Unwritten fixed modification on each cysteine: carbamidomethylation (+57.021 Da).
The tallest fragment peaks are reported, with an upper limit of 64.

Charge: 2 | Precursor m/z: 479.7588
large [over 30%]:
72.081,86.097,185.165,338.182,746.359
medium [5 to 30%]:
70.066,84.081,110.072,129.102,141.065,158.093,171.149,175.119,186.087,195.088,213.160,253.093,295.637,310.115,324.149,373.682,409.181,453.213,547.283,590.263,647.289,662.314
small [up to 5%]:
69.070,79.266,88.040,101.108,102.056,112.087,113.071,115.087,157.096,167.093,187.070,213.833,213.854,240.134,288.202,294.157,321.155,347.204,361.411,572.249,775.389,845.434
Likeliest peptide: LVVGHDYR
Est. probability: 50%
Next best: IVVGHDYR [50%]
Fragment ions for the first candidate:
72.08,imm V
86.10,imm L/I
88.04,imm D
110.07,imm H
112.09,imm R-NH3
129.10,int(VG-CO)
157.10,int(VG)
158.09,y1-NH3+
167.09,int(GH-CO)
175.12,y1+
185.17,a2+
195.09,int(GH)
213.16,b2+
253.09,int(HD)
294.16,int(VGH)
295.64,y4++
310.12,int(GHD)
321.16,y2-NH3+
324.15,y5++
338.18,y2+
373.68,y6++
409.18,int(VGHD)
453.21,y3+
590.26,y4+
647.29,y5+
746.36,y6+
845.43,y7+

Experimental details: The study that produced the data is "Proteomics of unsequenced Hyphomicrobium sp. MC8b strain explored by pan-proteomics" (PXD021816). The sample derives from Hyphomicrobium sp. MC8b. Recorded for this sample: strain: MC8b; material: cells; medium: mineral minimal medium; time: exponential phase; genome: PRJEB40967. Proteins were subjected to digestion with trypsin. These spectra were measured on Q Exactive HF.